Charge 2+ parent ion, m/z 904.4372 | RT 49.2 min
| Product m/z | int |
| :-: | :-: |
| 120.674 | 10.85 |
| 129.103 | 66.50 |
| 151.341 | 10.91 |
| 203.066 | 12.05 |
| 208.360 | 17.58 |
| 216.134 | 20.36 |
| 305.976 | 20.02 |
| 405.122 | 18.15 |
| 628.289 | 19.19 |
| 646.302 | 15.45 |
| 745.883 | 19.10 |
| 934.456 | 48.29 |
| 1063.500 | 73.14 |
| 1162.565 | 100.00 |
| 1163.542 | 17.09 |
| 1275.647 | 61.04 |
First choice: DSDSKLVENC(+57.02)VC(+57.02)LLR (very strong, 99%)
Chemical formula: C73H126N22O27S2
Theoretical neutral mass: 1806.8604 Da
Mass error: -0.3 ppm
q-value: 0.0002
Protein match: Catenin delta-1 (CTNND1, O60716)
Annotation:
  1162.565 y9
  1063.500 y8
  1275.647 y10
  934.456 y7
  216.134 int(SK)
  628.289 b6-H2O
  405.122 b4
  646.302 b6
  203.066 b2

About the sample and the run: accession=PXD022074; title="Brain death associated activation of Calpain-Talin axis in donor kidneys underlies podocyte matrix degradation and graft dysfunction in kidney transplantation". The analysed material came from Homo sapiens. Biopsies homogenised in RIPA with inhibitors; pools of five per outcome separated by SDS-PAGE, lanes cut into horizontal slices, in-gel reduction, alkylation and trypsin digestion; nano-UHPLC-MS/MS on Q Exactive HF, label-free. Digestion: trypsin. MS instrument: Q Exactive HF.